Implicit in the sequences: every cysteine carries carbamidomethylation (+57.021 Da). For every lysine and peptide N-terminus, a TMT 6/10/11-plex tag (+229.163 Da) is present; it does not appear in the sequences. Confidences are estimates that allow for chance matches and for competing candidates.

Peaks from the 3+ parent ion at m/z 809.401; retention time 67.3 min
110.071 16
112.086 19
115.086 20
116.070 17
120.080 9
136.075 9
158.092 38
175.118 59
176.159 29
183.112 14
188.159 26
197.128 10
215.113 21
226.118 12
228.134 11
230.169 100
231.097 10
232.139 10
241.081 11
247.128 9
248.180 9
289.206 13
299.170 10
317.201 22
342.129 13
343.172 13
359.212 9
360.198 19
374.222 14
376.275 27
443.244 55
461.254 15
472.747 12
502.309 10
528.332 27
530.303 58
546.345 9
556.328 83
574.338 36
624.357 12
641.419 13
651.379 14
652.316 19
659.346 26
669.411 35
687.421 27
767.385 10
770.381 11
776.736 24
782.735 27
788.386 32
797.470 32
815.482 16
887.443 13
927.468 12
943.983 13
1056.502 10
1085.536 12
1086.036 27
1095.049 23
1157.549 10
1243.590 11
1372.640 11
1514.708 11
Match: SGS(ph)LLQVEETEREEGLGAGR, likely, 80%; SGSLLQVEET(ph)EREEGLGAGR, long shot, 20%
Protein match: Protein phosphatase Slingshot homolog 1 (SSH1, Q8WYL5)
Residues: 581-600
Neutral mass: 2425.181 Da
Ion assignments, assuming the first: intact tag = 230.17, b4-H3PO4 = 556.33, y1 = 175.12, y6 = 530.30, b3-H3PO4 = 443.24, y1-NH3 = 158.09, b5-H3PO4 = 669.41, y8 = 788.39, b6-H3PO4 = 797.47, y7 = 659.35, precursor-H3PO4³⁺ = 776.74, b1 = 317.20, y2-NH3 = 215.11, R-NH3 immonium = 112.09, y4 = 360.20, y12²⁺ = 652.32, b2 = 374.22, y4-NH3 = 343.17, a1 = 289.21, y9²⁺ = 472.75, y9-NH3 = 927.47, internal-QV = 228.13, y14-NH3 = 1514.71, y8-H2O = 770.38, y10-NH3 = 1056.50, b5 = 767.39, y11-NH3 = 1157.55, y2 = 232.14, internal-GLGA = 299.17, internal-ET = 231.10

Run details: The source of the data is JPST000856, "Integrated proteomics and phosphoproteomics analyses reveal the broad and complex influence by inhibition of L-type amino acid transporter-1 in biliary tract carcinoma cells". The sample comes from Homo sapiens. Recorded for this sample: strain: KKU-100; material: biliary tract cancer cells; extract: IMAC phosphopeptide enrichment. Protein digestion was performed with trypsin. Instrument used: Q Exactive.